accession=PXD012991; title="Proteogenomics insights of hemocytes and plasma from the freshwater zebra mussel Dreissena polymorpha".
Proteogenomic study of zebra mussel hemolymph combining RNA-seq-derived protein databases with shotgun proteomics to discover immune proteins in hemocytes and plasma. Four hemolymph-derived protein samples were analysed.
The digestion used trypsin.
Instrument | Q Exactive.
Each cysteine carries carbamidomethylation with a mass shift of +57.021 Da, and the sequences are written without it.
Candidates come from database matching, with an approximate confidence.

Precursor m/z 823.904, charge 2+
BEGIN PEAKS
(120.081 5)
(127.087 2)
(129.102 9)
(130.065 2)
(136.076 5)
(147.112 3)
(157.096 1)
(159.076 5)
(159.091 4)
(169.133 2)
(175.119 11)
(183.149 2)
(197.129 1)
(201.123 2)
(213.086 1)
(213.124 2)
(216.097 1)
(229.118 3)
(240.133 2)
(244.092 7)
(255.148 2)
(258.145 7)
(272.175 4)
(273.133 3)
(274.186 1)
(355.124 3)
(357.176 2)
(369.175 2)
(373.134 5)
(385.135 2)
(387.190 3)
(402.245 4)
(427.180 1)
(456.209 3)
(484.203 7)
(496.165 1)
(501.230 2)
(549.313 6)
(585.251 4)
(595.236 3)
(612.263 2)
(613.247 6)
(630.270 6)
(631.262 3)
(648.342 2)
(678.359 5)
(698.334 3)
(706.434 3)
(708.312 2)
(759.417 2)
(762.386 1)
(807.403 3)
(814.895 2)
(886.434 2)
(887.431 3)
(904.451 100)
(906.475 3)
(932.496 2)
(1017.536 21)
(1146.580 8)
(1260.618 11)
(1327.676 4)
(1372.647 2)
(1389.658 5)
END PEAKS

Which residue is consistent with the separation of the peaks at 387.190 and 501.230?
The interval measures 114.040 and matches asparagine (N), residue mass 114.043.

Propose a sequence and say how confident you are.
TGVENEIPEEFGAVR
Reliability: very strong, 99%

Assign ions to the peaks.
120.081: F immonium
129.102: GV-CO internal
157.096: GV internal
159.076: b2+
175.119: y1+
201.123: VE-CO internal
216.097: EN-CO internal
229.118: VE internal
240.133: b3-H2O+
244.092: EN internal
258.145: b3+
274.186: y2+
355.124: ENE-H2O internal
357.176: NEI internal
369.175: b4-H2O+
373.134: ENE internal
387.190: b4+
402.245: y4+
484.203: b5-NH3+
501.230: b5+
549.313: y5+
612.263: b6-H2O+
613.247: b6-NH3+
630.270: b6+
678.359: y6+
807.403: y7+
814.895: parent-H2O++
886.434: y8-H2O+
887.431: y8-NH3+
904.451: y8+
1017.536: y9+
1146.580: y10+
1260.618: y11+
1372.647: y12-NH3+
1389.658: y12+

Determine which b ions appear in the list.
b2, b3, b4, b5 and b6.

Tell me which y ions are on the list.
y1, y2, y4, y5, y6, y7, y8, y9, y10, y11 and y12.

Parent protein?
Echinoderm microtubule-associated protein-like 2 (DPMN_101980, A0A9D4LKE9), residues 502 to 516.

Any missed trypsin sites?
Count: 0.